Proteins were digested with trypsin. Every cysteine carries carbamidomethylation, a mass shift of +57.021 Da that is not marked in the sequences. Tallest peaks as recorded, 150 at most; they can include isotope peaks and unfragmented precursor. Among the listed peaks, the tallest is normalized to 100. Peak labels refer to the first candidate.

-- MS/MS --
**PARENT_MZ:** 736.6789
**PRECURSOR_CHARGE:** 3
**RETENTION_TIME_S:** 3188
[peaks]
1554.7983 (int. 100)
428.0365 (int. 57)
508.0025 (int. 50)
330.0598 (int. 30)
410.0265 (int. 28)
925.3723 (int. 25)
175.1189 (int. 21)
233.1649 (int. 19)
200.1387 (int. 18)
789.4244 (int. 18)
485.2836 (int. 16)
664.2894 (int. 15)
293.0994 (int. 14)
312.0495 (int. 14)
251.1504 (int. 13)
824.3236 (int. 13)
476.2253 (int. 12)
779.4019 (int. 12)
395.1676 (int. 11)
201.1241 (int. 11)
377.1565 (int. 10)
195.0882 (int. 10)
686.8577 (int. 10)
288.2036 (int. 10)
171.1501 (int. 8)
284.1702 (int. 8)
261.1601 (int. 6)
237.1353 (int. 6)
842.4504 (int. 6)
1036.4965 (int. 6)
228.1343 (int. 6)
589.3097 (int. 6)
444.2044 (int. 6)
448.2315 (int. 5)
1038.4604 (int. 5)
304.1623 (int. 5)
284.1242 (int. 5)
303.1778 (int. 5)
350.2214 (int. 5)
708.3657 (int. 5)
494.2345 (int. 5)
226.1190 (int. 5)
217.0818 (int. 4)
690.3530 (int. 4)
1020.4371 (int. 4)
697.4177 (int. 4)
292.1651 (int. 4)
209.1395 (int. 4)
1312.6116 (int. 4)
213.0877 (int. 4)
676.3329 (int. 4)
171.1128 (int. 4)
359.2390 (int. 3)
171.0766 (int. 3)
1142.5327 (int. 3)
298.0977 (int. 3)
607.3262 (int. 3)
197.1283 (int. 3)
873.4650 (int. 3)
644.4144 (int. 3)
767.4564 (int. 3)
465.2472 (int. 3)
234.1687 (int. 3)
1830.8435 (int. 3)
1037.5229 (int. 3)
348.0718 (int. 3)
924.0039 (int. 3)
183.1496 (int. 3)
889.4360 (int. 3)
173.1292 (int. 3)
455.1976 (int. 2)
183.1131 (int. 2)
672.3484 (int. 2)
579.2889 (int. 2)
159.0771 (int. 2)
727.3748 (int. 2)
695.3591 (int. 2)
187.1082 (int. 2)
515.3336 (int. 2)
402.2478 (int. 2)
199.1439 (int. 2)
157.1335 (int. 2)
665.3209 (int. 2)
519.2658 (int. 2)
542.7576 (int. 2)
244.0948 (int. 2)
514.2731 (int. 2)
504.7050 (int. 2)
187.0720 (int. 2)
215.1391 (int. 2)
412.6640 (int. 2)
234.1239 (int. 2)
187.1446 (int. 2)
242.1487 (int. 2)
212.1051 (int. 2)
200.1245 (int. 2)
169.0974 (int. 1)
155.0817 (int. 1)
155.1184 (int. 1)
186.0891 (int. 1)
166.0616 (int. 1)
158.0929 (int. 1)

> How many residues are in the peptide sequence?
18 amino acid residues.

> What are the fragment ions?
284.1702 -> y2, 444.2044 -> y3, 664.2894 -> y5, 824.3236 -> y6, 412.6640 -> y6^2, 925.3723 -> y7, 1038.4604 -> y8, 395.1676 -> b3, 494.2345 -> b4, 607.3262 -> b5, 304.1623 -> b5^2, 708.3657 -> b6, 1020.4371 -> y8-H2O, 377.1565 -> b3-H2O, 476.2253 -> b4-H2O, 589.3097 -> b5-H2O, 690.3530 -> b6-H2O, 789.4244 -> b7-H2O, 1037.5229 -> b9-H2O, 519.2658 -> b9-H2O^2, 350.2214 -> int(HVI)

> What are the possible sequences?
EQHVITVFTDITCGYCHK 99%

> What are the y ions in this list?
y2, y3, y5, y6, y7 and y8.

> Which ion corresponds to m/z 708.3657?
mz=708.3657; ion=b6; description=the first 6 residues (EQHVIT), charge 1+

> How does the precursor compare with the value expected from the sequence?
The m/z should be 736.6786 in theory, so the error is +0.4 ppm.

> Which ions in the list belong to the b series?
b3, b4, b5 and b6.